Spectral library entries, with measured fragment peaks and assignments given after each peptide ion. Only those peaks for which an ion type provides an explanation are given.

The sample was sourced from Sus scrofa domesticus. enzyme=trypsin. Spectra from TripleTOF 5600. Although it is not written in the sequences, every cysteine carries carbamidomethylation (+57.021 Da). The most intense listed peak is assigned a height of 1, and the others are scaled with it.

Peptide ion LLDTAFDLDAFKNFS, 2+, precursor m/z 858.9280
120.080 : 0.311 = F immonium
199.180 : 0.762 = a2
227.176 : 0.454 = b2
229.120 : 0.165 = int. LD
234.124 : 0.139 = int. NF-CO
262.119 : 0.209 = int. NF
276.169 : 0.179 = int. FK
312.156 : 0.265 = int. LDT-H2O
330.166 : 0.201 = int. LDT
334.141 : 0.137 = int. AFD
342.202 : 0.570 = b3
344.147 : 0.216 = int. DLD
401.206 : 0.292 = int. LDTA
415.182 : 0.190 = int. DLDA
425.242 : 0.138 = b4-H2O
435.190 : 0.173 = int. DTAF
443.248 : 0.284 = b4
486.292 : 0.130 = a5
491.214 : 0.185 = int. FDLD
495.256 : 0.808 = y4
496.275 : 0.179 = b5-H2O
514.289 : 0.323 = b5
642.325 : 0.442 = y5
661.356 : 0.130 = b6
713.362 : 0.336 = y6
776.379 : 0.221 = b7
828.389 : 0.332 = y7
941.475 : 0.317 = y8
1004.494 : 0.156 = b9
1056.496 : 0.588 = y9
1075.532 : 0.186 = b10
1186.539 : 0.178 = y10-NH3
1203.571 : 1.000 = y10
1257.570 : 0.129 = y11-NH3
1274.609 : 0.526 = y11
1357.642 : 0.215 = y12-H2O
1375.661 : 0.323 = y12
1464.734 : 0.152 = b13
1473.661 : 0.207 = y13-NH3
1490.682 : 0.873 = y13
Estimated confidence: very high

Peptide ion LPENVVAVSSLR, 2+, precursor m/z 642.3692
183.150 : 0.045 = a2
199.110 : 0.041 = int. PE-CO
211.146 : 0.065 = b2
214.122 : 0.029 = int. NV
227.104 : 0.070 = int. PE
244.092 : 0.037 = int. EN
322.179 : 0.036 = b3-H2O
323.138 : 0.021 = int. PEN-H2O
340.190 : 0.058 = b3
341.145 : 0.150 = int. PEN
343.161 : 0.021 = int. ENV
375.240 : 0.046 = y3
384.228 : 0.021 = int. NVVA
437.203 : 0.061 = b4-NH3
440.213 : 0.199 = int. PENV
454.232 : 0.106 = b4
462.264 : 0.215 = y4
525.307 : 0.097 = a5
536.269 : 0.038 = b5-NH3
539.285 : 0.046 = int. PENVV
553.301 : 0.143 = b5
561.343 : 0.131 = y5
577.320 : 0.025 = y11-NH3++
585.832 : 0.331 = y11++
610.317 : 0.033 = int. PENVVA
632.372 : 0.659 = y6
633.366 : 0.029 = parent-H2O++
633.851 : 0.042 = parent-NH3++
652.371 : 0.033 = b6
714.404 : 0.038 = y7-NH3
723.395 : 0.021 = b7
731.441 : 1.000 = y7
822.465 : 0.037 = b8
830.516 : 0.226 = y8
944.553 : 0.534 = y9
1055.590 : 0.041 = y10-H2O
1073.599 : 0.509 = y10
1170.650 : 0.151 = y11
Estimated confidence: very high

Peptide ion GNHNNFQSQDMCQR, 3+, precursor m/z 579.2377
120.080 : 0.043 = F immonium
262.118 : 0.043 = int. NF
269.115 : 0.043 = b5++
303.179 : 0.086 = y2
334.136 : 0.115 = b6-NH3++
342.643 : 0.093 = b6++
355.146 : 0.093 = y5++
398.157 : 0.187 = b7-NH3++
423.181 : 0.086 = b4
441.184 : 0.108 = b8-H2O++
441.682 : 0.158 = b8-NH3++
463.214 : 0.317 = y3
520.190 : 0.119 = b5-NH3
537.219 : 0.109 = b5
573.233 : 0.093 = parent-H2O+++
594.242 : 0.583 = y4
667.251 : 0.144 = b6-NH3
684.284 : 0.196 = b6
692.256 : 0.086 = y5-NH3
709.272 : 1.000 = y5
795.315 : 0.136 = b7-NH3
820.303 : 0.201 = y6-NH3
837.326 : 0.524 = y6
881.355 : 0.108 = b8-H2O
899.385 : 0.043 = b8
924.365 : 0.855 = y7
1034.418 : 0.043 = y8-H2O
1035.411 : 0.065 = y8-NH3
1052.426 : 0.086 = y8
Estimated confidence: very high

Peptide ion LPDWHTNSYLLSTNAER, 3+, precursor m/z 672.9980
136.075 : 0.124 = Y immonium
175.118 : 0.080 = y1
476.211 : 0.083 = b8++
489.238 : 0.104 = y4
557.754 : 0.124 = b9++
590.299 : 0.246 = y5
614.290 : 0.126 = b10++
677.321 : 1.000 = y6
790.401 : 0.735 = y7
886.448 : 0.062 = y8-NH3
903.495 : 0.249 = y8
933.409 : 0.083 = b8-H2O
952.455 : 0.104 = y16++
1096.492 : 0.187 = b9-H2O
1114.491 : 0.394 = b9
1209.585 : 0.062 = b10-H2O
1227.557 : 0.205 = b10
1368.693 : 0.041 = y12
Estimated confidence: very high

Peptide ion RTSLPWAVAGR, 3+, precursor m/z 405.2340
158.090 : 0.059 = y1-NH3
201.626 : 0.059 = y4++
215.112 : 0.059 = y2-NH3
232.137 : 0.113 = y2
269.658 : 0.059 = b5-NH3++
303.179 : 0.435 = y3
402.248 : 0.551 = y4
430.276 : 0.347 = a4
456.264 : 0.088 = b8++
458.271 : 1.000 = b4
473.282 : 0.692 = y5
491.773 : 0.059 = b9++
659.365 : 0.264 = y6
741.400 : 0.167 = b6
756.410 : 0.146 = y7
812.446 : 0.320 = b7
Estimated confidence: high

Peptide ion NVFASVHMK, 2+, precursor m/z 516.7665
104.053 : 0.078 = M immonium
120.079 : 0.078 = F immonium
186.123 : 0.424 = a2
214.123 : 0.177 = b2
361.184 : 0.149 = b3
415.216 : 0.157 = y3
507.772 : 0.118 = parent-H2O++
514.272 : 0.096 = y4
519.253 : 0.098 = b5
601.307 : 0.098 = y5
672.352 : 0.252 = y6
755.389 : 0.078 = b7
802.406 : 0.098 = y7-NH3
819.418 : 1.000 = y7
886.408 : 0.040 = b8
918.503 : 0.039 = y8
Estimated confidence: very high